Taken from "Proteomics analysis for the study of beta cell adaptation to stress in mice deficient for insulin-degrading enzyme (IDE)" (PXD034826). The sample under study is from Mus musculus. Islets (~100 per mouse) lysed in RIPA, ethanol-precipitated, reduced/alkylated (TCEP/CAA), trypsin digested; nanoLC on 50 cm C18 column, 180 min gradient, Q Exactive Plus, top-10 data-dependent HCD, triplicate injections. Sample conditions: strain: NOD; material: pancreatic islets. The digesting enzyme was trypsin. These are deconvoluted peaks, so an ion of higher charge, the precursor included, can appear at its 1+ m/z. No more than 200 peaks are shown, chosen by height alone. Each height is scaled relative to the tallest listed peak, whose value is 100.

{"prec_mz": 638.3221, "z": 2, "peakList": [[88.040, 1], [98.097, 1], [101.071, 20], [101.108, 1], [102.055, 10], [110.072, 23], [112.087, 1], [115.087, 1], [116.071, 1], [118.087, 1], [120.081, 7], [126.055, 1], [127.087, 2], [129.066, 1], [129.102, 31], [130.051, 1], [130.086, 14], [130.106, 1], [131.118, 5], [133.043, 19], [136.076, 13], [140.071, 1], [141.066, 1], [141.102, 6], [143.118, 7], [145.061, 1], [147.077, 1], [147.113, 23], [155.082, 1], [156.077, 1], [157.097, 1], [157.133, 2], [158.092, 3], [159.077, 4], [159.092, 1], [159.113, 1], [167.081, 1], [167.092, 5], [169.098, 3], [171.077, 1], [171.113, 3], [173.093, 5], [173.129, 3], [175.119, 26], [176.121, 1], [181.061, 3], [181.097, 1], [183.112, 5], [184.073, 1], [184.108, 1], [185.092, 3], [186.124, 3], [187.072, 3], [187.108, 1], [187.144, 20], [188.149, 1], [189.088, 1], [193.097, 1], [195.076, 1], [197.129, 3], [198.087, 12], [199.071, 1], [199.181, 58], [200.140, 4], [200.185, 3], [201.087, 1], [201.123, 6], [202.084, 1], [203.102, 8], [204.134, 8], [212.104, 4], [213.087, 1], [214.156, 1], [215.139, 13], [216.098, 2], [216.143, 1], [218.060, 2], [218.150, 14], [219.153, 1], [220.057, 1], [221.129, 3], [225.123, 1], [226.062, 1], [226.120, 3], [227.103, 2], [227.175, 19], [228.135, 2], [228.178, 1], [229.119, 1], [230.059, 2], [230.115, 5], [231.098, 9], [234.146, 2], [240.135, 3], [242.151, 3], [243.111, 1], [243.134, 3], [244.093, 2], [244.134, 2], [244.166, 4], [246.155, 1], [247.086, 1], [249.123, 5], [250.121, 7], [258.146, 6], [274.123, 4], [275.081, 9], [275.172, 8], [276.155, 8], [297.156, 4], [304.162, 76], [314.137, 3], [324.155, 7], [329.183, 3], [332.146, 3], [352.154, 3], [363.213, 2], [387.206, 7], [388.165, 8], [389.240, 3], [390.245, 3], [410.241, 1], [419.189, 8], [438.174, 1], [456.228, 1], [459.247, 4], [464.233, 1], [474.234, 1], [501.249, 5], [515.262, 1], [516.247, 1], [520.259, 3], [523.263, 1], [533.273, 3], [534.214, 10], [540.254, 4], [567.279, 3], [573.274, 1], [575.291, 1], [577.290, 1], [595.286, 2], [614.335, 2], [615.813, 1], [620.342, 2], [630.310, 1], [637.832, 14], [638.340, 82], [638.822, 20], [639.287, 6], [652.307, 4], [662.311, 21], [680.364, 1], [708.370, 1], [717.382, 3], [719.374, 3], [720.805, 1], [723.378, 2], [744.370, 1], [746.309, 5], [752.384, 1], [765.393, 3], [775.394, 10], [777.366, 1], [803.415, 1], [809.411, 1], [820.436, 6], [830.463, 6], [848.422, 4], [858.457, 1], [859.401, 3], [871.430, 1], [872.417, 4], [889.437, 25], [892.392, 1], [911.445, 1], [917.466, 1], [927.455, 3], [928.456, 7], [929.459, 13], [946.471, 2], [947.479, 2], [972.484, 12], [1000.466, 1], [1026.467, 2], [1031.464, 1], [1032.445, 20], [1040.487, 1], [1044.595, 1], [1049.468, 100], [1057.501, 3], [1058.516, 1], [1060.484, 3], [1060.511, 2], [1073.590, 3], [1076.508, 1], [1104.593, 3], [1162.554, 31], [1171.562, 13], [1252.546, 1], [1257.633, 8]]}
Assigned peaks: 88.04 [D immonium], 101.11 [K immonium], 102.06 [E immonium], 112.09 [R-NH3 immonium], 133.04 [C(cam) immonium], 158.09 [y1-NH3], 175.12 [y1], 176.12 [y1 13C], 199.18 [a2], 200.14 [internal-NL-CO], 200.19 [a2 13C], 227.18 [b2], 228.14 [internal-NL], 228.18 [b2 13C], 247.09 [internal-C(cam)N-CO], 274.12 [internal-IC(cam)], 275.08 [internal-C(cam)N], 304.16 [y2], 387.21 [b3], 388.17 [internal-IC(cam)N], 419.19 [y3], 501.25 [b4], 534.21 [y4], 614.34 [b5], 662.31 [y5], 775.39 [y6], 871.43 [y7-H2O], 872.42 [y7-NH3], 889.44 [y7], 972.48 [b8], 1031.46 [y8-H2O], 1032.45 [y8-NH3], 1049.47 [y8], 1162.55 [y9]
Rank 1: IIC(cam)NLKDDER - near certain
Modifications: carbamidomethylation on C3; Bonds covered: 9 of 9; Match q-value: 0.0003; Protein: Thioredoxin reductase 1, cytoplasmic (Txnrd1, Q9JMH6); Protein's organism: Mus musculus